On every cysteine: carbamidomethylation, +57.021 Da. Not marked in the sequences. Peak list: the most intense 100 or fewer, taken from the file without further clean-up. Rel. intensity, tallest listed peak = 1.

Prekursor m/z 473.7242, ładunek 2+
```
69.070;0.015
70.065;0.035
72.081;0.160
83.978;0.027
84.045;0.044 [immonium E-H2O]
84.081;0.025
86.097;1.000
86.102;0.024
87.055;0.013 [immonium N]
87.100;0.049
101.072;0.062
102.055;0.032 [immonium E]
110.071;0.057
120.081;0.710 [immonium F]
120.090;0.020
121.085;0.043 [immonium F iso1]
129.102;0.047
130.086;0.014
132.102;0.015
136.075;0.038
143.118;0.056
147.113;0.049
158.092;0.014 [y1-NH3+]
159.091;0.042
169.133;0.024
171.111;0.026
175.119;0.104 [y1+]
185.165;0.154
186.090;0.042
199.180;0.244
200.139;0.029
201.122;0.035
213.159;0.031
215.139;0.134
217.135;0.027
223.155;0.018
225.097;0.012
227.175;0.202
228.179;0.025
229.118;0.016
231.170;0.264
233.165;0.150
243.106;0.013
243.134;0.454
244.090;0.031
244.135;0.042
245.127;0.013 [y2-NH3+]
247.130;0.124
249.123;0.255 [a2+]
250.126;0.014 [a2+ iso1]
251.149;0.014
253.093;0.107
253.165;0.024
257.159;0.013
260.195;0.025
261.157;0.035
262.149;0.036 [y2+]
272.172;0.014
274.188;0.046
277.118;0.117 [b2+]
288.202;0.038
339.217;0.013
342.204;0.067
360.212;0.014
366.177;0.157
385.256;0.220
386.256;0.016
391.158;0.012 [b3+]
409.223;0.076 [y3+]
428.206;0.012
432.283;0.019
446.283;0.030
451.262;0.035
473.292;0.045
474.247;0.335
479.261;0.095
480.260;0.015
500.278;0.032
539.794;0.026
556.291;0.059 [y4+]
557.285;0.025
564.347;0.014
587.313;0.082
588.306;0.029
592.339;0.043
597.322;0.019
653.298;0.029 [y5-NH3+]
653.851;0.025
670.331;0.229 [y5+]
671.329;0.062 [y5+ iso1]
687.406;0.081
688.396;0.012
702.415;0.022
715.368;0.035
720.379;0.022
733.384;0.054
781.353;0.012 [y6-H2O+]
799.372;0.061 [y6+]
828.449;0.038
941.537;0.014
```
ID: FENFFSR (high)
Monoisotopic mass: 945.4345 Da
Mass error: -0.7 ppm
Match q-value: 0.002
Protein: Peroxidase (PSYICH_LOCUS11006, A0A9P0GCZ4)
Protein positions: 612-618

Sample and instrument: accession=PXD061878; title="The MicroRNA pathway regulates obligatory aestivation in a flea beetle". The specimen is from Psylliodes chrysocephalus. The sample: material: whole body, adult females (pool of 4). Digest: trypsin. Mass spectrometer: Q Exactive. Fragmentation method: HCD.